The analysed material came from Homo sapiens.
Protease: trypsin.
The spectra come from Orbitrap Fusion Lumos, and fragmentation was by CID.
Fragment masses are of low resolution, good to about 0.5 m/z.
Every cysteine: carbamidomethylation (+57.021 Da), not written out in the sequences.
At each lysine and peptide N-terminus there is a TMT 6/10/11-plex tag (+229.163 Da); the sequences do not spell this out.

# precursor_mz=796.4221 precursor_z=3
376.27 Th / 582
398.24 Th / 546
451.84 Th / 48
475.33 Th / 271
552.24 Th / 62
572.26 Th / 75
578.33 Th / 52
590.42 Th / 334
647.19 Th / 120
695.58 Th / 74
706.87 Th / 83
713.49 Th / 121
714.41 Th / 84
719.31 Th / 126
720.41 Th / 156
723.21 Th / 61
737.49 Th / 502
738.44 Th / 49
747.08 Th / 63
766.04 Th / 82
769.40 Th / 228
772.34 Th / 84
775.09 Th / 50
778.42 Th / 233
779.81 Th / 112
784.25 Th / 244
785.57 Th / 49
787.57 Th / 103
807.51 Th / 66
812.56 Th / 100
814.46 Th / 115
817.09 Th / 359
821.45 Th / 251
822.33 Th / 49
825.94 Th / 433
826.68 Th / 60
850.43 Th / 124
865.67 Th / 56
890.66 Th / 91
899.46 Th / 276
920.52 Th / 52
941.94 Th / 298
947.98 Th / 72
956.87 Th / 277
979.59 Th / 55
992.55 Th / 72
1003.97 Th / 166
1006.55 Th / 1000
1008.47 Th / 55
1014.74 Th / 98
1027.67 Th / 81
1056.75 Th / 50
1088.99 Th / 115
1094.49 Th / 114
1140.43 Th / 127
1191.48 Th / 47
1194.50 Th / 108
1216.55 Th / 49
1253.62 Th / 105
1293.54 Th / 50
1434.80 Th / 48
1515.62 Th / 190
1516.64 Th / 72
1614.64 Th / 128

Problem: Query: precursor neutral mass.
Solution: Applying (m/z − 1.00728) × 3 yields 2386.244 Da.

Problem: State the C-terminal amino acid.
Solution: Residue: lysine (K).

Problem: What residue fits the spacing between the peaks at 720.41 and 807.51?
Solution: The gap comes to 87.10. The residue that fits is serine (S), residue mass 87.03.

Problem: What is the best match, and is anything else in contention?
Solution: PAPGPASGGSGEVDELFDVK, probability 0.99

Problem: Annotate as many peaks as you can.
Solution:
- 376.27: y1
- 475.33: y2
- 590.42: y3
- 737.49: y4
- 850.43: y5
- 979.59: y6
- 1094.49: y7
- 398.24: b2
- 552.24: b4
- 720.41: b6
- 807.51: b7
- 1008.47: b10
- 1194.50: b12
- 1293.54: b13
- 647.19: b13++
- 769.40: b15++
- 825.94: b16++
- 899.46: b17++
- 956.87: b18++
- 1006.55: b19++
- 572.26: y3-H2O
- 817.09: b16-H2O++
- 890.66: b17-H2O++
- 947.98: b18-H2O++
- 738.44: y4 isotope

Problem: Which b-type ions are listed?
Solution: b2, b4, b6, b7, b10, b12, b13, b15, b16, b17, b18 and b19.

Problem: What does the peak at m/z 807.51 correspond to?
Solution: The annotation at m/z 807.51 is b7, which stands for the first 7 residues (PAPGPAS), charge 1+.

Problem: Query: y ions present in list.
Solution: y1, y2, y3, y4, y5, y6 and y7.